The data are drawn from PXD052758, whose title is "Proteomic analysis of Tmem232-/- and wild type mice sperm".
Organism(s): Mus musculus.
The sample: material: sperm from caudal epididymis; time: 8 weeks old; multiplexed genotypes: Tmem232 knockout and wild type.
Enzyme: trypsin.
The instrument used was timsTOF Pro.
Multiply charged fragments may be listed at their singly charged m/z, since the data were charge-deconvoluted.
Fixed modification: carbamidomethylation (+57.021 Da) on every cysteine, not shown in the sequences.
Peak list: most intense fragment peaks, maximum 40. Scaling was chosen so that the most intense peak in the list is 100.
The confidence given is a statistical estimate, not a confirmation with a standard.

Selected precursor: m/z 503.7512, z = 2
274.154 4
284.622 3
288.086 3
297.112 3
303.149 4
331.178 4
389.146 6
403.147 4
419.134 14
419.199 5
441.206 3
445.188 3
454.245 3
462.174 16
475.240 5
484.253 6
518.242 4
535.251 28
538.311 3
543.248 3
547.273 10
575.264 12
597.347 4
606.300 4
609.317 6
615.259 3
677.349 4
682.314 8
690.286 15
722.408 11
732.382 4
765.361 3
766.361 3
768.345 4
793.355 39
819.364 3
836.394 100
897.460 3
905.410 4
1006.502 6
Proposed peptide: GLAT(-18.01)FCLDK
Assignment confidence: 90%
Chemical formula: C45H71N11O13S; Precursor error: -7.4 ppm; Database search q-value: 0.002; Neutral mass: 1005.488 Da
Explained peaks:
535.25: y4
682.31: y5
765.36: y6
836.39: y7
475.24: y8++
819.36: y7-NH3
454.25: b5-H2O
1006.50: precursor
389.15: internal CLD